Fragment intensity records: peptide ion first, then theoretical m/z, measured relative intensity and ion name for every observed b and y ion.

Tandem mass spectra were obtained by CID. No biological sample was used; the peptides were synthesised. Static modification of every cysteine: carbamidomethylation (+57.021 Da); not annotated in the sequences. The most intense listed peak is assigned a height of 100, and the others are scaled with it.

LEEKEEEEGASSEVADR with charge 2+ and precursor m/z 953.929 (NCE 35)
- 891.4166 ... 100 <y9>
- 832.8659 ... 87 <y15 2+>
- 1278.5444 ... 64 <y12>
- 1020.4592 ... 59 <y10>
- 1407.5870 ... 58 <y13>
- 1149.5018 ... 54 <y11>
- 763.3581 ... 52 <y7>
- 768.3446 ... 49 <y14 2+>
- 1016.4418 ... 30 <b8>
- 887.3993 ... 25 <b7>
- 834.3952 ... 24 <y8>
- 1732.7395 ... 23 <b16>
- 629.3141 ... 23 <b5>
- 676.3260 ... 22 <y6>
- 1144.5005 ... 22 <b10>
- 758.3567 ... 16 <b6>
- 460.2514 ... 13 <y4>
- 1546.6755 ... 11 <b14>
- 361.1830 ... 10 <y3>
- 1231.5325 ... 9 <b11>
- 1447.6071 ... 8 <b13>
- 1073.4634 ... 7 <b9>
- 589.2940 ... 7 <y5>
- 897.3872 ... 7 <y16 2+>
- 500.2715 ... 6 <b4>
- 372.1765 ... 5 <b3>
- 1617.7126 ... 4 <b15>
- 1318.5645 ... 4 <b12>
- 1535.6820 ... 3 <y14>
- 1664.7246 ... 3 <y15>
- 704.2971 ... 2 <y13 2+>
- 290.1459 ... 1 <y2>
- 537.2353 ... 1 <b9 2+>
- 809.3599 ... 1 <b15 2+>
- 446.2120 ... 1 <y9 2+>
- 575.2546 ... 1 <y11 2+>
- 724.3072 ... 1 <b13 2+>

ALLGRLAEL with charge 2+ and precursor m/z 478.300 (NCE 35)
- 771.4723 ... 100 <y7>
- 386.2398 ... 92 <y7 2+>
- 412.7531 ... 77 <b8 2+>
- 695.4563 ... 72 <b7>
- 658.3882 ... 60 <y6>
- 824.4988 ... 54 <b8>
- 185.1284 ... 34 <b2>
- 261.1445 ... 17 <y2>
- 298.2125 ... 15 <b3>
- 624.4191 ... 10 <b6>
- 511.3351 ... 9 <b5>
- 442.7818 ... 8 <y8 2+>
- 445.2657 ... 5 <y4>
- 348.2318 ... 3 <b7 2+>
- 601.3668 ... 3 <y5>
- 332.1816 ... 3 <y3>
- 355.2340 ... 2 <b4>
- 256.1712 ... 1 <b5 2+>
- 884.5564 ... 1 <y8>
- 312.7132 ... 1 <b6 2+>

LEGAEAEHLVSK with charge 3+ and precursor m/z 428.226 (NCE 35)
- 520.7722 ... 100 <y10 2+>
- 585.2935 ... 30 <y11 2+>
- 243.1339 ... 19 <b2>
- 419.1905 ... 8 <b8 2+>
- 392.2216 ... 6 <y7 2+>
- 456.7429 ... 4 <y8 2+>
- 492.2614 ... 3 <y9 2+>
- 333.2133 ... 2 <y3>
- 371.1925 ... 2 <b4>
- 234.1448 ... 2 <y2>
- 446.2973 ... 1 <y4>
- 583.3562 ... 1 <y5>
- 783.4359 ... 1 <y7>
- 300.1554 ... 1 <b3>
- 712.3988 ... 1 <y6>
- 292.1818 ... 1 <y5 2+>
- 500.2351 ... 1 <b5>
- 525.2667 ... 1 <b10 2+>
- 147.1128 ... 1 <y1>
- 912.4785 ... 1 <y8>
- 571.2722 ... 1 <b6>
- 167.1103 ... 1 <y3 2+>
- 700.3148 ... 1 <b7>
- 837.3737 ... 1 <b8>
- 950.4578 ... 1 <b9>
- 223.6523 ... 1 <y4 2+>

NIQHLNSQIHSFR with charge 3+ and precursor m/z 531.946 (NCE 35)
- 619.8231 ... 100 <y10 2+>
- 683.8524 ... 74 <y11 2+>
- 546.2783 ... 42 <y4>
- 551.2936 ... 37 <y9 2+>
- 409.2194 ... 28 <y3>
- 494.7516 ... 24 <y8 2+>
- 659.3624 ... 17 <y5>
- 273.6428 ... 16 <y4 2+>
- 935.4694 ... 14 <b8>
- 228.1343 ... 12 <b2>
- 437.7301 ... 11 <y7 2+>
- 468.2383 ... 11 <b8 2+>
- 593.3098 ... 10 <b10 2+>
- 356.1928 ... 9 <b3>
- 493.2518 ... 9 <b4>
- 988.4959 ... 8 <y8>
- 606.3358 ... 7 <b5>
- 322.1874 ... 7 <y2>
- 1048.5535 ... 7 <b9>
- 404.2090 ... 5 <b7 2+>
- 720.3787 ... 5 <b6>
- 740.3944 ... 5 <y12 2+>
- 636.8258 ... 5 <b11 2+>
- 787.4210 ... 5 <y6>
- 874.4530 ... 5 <y7>
- 175.1190 ... 4 <y1>
- 807.4108 ... 4 <b7>
- 394.2141 ... 3 <y6 2+>
- 524.7803 ... 3 <b9 2+>
- 330.1848 ... 2 <y5 2+>
- 1101.5800 ... 2 <y9>
- 360.6930 ... 1 <b6 2+>
- 710.3600 ... 1 <b12 2+>
- 247.1295 ... 1 <b4 2+>

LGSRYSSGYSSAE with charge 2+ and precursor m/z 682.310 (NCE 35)
- 971.4581 ... 100 <b9>
- 608.7833 ... 75 <b12 2+>
- 664.3413 ... 66 <b6>
- 1058.4901 ... 39 <b10>
- 393.1616 ... 30 <y4>
- 1145.5222 ... 28 <b11>
- 577.3093 ... 28 <b5>
- 751.3734 ... 21 <b7>
- 573.2647 ... 18 <b11 2+>
- 219.0975 ... 16 <y2>
- 556.2249 ... 13 <y5>
- 808.3948 ... 13 <b8>
- 1216.5593 ... 10 <b12>
- 700.2784 ... 10 <y7>
- 613.2464 ... 10 <y6>
- 306.1296 ... 9 <y3>
- 787.3104 ... 8 <y8>
- 414.2459 ... 6 <b4>
- 950.3738 ... 6 <y9>
- 529.7487 ... 5 <b10 2+>
- 486.2327 ... 4 <b9 2+>
- 625.7678 ... 3 <y12 2+>
- 597.2571 ... 2 <y11 2+>
- 1193.5070 ... 2 <y11>
- 1106.4749 ... 1 <y10>
- 1250.5284 ... 1 <y12>
- 376.1903 ... 1 <b7 2+>
- 404.7010 ... 1 <b8 2+>
- 258.1448 ... 1 <b3>

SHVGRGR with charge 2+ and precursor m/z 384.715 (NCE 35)
- 225.0982 ... 100 <b2>
- 324.1666 ... 40 <b3>
- 544.3314 ... 35 <y5>
- 445.2630 ... 33 <y4>
- 175.1190 ... 33 <y1>
- 341.1988 ... 32 <y6 2+>
- 272.6693 ... 18 <y5 2+>
- 594.3107 ... 11 <b6>
- 537.2892 ... 8 <b5>
- 232.1404 ... 8 <y2>
- 388.2415 ... 5 <y3>
- 191.0977 ... 4 <b4 2+>
- 269.1483 ... 4 <b5 2+>
- 223.1351 ... 3 <y4 2+>
- 681.3903 ... 2 <y6>
- 381.1881 ... 1 <b4>

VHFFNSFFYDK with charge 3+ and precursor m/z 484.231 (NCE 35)
- 572.2715 ... 100 <y4>
- 213.1052 ... 89 <y3 2+>
- 440.2110 ... 44 <b7 2+>
- 719.3399 ... 41 <y5>
- 425.2031 ... 28 <y3>
- 366.6768 ... 16 <b6 2+>
- 360.1736 ... 15 <y5 2+>
- 286.6394 ... 14 <y4 2+>
- 732.3464 ... 14 <b6>
- 513.7452 ... 10 <b8 2+>
- 645.3143 ... 7 <b5>
- 403.6896 ... 6 <y6 2+>
- 323.1608 ... 4 <b5 2+>
- 879.4148 ... 4 <b7>
- 262.1397 ... 3 <y2>
- 460.7111 ... 3 <y7 2+>
- 237.1346 ... 3 <b2>
- 806.3719 ... 3 <y6>
- 147.1128 ... 3 <y1>
- 595.2769 ... 2 <b9 2+>
- 652.7904 ... 2 <b10 2+>
- 384.2030 ... 2 <b3>
- 531.2714 ... 1 <b4>
- 607.7795 ... 1 <y9 2+>
- 676.3090 ... 1 <y10 2+>
- 266.1393 ... 1 <b4 2+>
- 534.2453 ... 1 <y8 2+>
- 1026.4832 ... 1 <b8>
- 192.6051 ... 1 <b3 2+>
- 920.4149 ... 1 <y7>
- 1067.4833 ... 1 <y8>

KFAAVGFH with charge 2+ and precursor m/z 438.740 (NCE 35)
- 748.3777 ... 100 <y7>
- 601.3093 ... 61 <y6>
- 721.4032 ... 28 <b7>
- 156.0768 ... 23 <y1>
- 360.1666 ... 18 <y3>
- 530.2722 ... 18 <y5>
- 459.2350 ... 12 <y4>
- 517.3133 ... 10 <b5>
- 276.1707 ... 8 <b2>
- 418.2449 ... 6 <b4>
- 259.1603 ... 6 <b5 2+>
- 347.2078 ... 4 <b3>
- 303.1452 ... 4 <y2>
- 361.2052 ... 3 <b7 2+>
- 374.6925 ... 2 <y7 2+>
- 574.3348 ... 2 <b6>
- 230.1212 ... 1 <y4 2+>
- 209.6261 ... 1 <b4 2+>

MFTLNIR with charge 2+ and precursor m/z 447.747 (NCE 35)
- 616.3777 ... 100 <y5>
- 279.1162 ... 42 <b2>
- 763.4461 ... 21 <y6>
- 515.3300 ... 12 <y4>
- 402.2459 ... 10 <y3>
- 380.1638 ... 8 <b3>
- 175.1190 ... 3 <y1>
- 382.2267 ... 2 <y6 2+>
- 288.2030 ... 2 <y2>
- 493.2479 ... 2 <b4>
- 720.3749 ... 1 <b6>
- 607.2908 ... 1 <b5>
- 308.6925 ... 1 <y5 2+>
- 258.1686 ... 1 <y4 2+>